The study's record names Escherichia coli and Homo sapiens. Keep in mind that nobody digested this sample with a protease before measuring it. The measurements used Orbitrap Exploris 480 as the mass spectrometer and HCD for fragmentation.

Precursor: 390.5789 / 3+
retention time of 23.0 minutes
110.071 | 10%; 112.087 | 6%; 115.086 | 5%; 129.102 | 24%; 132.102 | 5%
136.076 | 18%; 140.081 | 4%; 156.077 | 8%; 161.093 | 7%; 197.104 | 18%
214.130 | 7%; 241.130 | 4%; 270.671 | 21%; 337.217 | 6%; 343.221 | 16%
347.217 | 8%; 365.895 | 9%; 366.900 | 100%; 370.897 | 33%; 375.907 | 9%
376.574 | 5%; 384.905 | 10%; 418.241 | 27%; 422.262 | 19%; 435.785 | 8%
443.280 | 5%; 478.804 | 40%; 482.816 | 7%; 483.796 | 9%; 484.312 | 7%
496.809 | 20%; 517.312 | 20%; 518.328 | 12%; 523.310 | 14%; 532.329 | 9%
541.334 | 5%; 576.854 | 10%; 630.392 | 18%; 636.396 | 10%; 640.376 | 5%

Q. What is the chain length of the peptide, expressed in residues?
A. Its length is 11 residues.

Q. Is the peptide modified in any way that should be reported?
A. The answer is no.

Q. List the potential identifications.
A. GRIGRLVTRAA, probability 0.99

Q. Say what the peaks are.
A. imm(R-NH3) (112.087); y2 (161.093); b2-NH3 (197.104); b2 (214.130); b5(2+) (270.671); precursor-NH3(3+) (384.905); y4 (418.241); y8(2+) (422.262); y9(2+) (478.804); b9-NH3(2+) (496.809); y5 (517.312); b5-NH3 (523.310); b10-NH3(2+) (532.329); y6 (630.392); b6-NH3 (636.396)